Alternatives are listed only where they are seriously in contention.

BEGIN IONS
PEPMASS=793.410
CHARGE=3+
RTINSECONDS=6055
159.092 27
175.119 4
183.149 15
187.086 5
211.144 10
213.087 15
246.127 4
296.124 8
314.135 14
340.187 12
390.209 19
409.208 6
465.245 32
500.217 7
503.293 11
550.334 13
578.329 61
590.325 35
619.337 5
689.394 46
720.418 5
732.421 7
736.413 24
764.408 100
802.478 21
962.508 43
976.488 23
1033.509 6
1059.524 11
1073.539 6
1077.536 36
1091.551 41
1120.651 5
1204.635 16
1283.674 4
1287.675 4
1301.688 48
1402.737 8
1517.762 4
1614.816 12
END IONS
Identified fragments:
y1 +R 175.119
y4 +GTG 390.209
y5 +L 503.293
y6 +S 590.325
y7 +V 689.394
y8 +I 802.478
y9 +C[+57.0215] 962.508
y10 +E 1091.551
y11 +L 1204.635
y12 +P 1301.688
y13 +T 1402.737
y14 +D 1517.762
y15 +P 1614.816
b1 +[+304.2071]-C[+57.0215] 465.245
b2 +I 578.329
b3 +W 764.408
b5 +PD 976.488
b6 +T 1077.536
b8 +PL 1287.675
y10-H2O 1073.539
y12-H2O 1283.674
b6-H2O 1059.524
a2 550.334
a3 736.413
internal PL-CO 183.149
internal PL 211.144
internal PD 213.087
internal PDT-H2O 296.124
internal PDT 314.135
internal PLE 340.187
internal WPDT 500.217
imm. W 159.092
Suggested sequence: [+304.2071]-C[+57.0215]IWPDTPLEC[+57.0215]IVSLGTGR
Confidence in the match: high
Molecular formula: C98[13C]7H169N25[15N]2O31S2 | Matched intensity: 94% | Cleavages seen: 15 of 17 | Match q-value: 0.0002 | Source protein: Calcium-independent phospholipase A2-gamma (Pnpla8, D3ZRC4) | Protein positions: 639-656 | Protein's organism: Rattus norvegicus | Residues whose order the peaks leave open: G15-G17

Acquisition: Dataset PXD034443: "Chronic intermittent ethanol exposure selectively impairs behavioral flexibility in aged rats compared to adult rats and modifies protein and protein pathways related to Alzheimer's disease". Sample organism: Rattus norvegicus. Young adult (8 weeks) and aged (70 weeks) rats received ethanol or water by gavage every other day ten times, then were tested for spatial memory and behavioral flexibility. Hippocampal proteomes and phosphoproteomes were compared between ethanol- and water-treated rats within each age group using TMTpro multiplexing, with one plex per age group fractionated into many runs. Sample details: material: hippocampus; time: aged (70 weeks old at start); tmt mix: ethanol gavage and water gavage rats; fraction: 11. Proteolysis was carried out with trypsin. The instrument in this experiment was Q Exactive HF.